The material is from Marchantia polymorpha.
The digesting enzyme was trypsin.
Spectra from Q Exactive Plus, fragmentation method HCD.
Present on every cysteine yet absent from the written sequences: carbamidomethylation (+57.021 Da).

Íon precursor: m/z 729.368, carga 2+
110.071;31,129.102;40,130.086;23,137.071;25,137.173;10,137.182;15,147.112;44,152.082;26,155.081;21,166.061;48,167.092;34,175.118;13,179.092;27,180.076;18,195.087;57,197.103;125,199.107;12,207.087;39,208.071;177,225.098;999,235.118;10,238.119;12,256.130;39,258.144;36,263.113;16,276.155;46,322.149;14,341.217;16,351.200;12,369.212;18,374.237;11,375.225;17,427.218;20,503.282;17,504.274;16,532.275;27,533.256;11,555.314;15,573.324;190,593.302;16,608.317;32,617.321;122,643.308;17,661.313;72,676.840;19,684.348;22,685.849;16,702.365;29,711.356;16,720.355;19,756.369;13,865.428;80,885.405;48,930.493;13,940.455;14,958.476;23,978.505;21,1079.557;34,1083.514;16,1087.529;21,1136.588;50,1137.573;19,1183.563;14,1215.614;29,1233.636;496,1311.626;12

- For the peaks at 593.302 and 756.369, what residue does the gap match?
  The gap amounts to 163.067; the matching residue is tyrosine (Y) at residue mass 163.063.

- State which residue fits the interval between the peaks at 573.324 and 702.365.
  It works out to 129.041, which fits glutamate (E) (residue mass 129.043).

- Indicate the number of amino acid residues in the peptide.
  Number of residues: 13.

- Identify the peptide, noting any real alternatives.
  SHPGTLYEPTVEK
Estimated confidence: confident

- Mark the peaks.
  147.11 is y_1 +K, 276.16 is y_2 +E, 375.23 is y_3 +V, 573.32 is y_5 +PT, 702.37 is y_6 +E, 865.43 is y_7 +Y, 978.51 is y_8 +L, 1079.56 is y_9 +T, 1136.59 is y_10 +G, 1233.64 is y_11 +P, 617.32 is y_11 2+, 685.85 is y_12 2+ +H, 225.10 is b_2 +SH, 322.15 is b_3 +P, 593.30 is b_6 +GTL, 756.37 is b_7 +Y, 885.41 is b_8 +E, 1083.51 is b_10 +PT, 1311.63 is b_12 +VE, 129.10 is y_1-H2O, 130.09 is y_1-NH3, 258.14 is y_2-H2O, 555.31 is y_5-H2O, 684.35 is y_6-H2O, 1215.61 is y_11-H2O, 608.32 is y_11-H2O 2+, 676.84 is y_12-H2O 2+, 207.09 is b_2-H2O, 533.26 is b_10-H2O 2+, 197.10 is a_2, 720.36 is parent-H2O 2+, 155.08 is int. PG, 199.11 is int. PT, 235.12 is int. HP, 238.12 is int. PGT-H2O, 256.13 is int. PGT, 369.21 is int. PGTL, 427.22 is int. EPTV, 532.28 is int. PGTLY, 661.31 is int. PGTLYE, 110.07 is H immonium

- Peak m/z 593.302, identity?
  At m/z 593.302: b_6, corresponding to the first 6 residues (SHPGTL), charge 1+.

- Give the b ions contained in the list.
  b2, b3, b6, b7, b8, b10 and b12.

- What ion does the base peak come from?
  m/z 225.098, ion b_2, the first 2 residues (SH), charge 1+.

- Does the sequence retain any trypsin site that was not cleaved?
  No, none.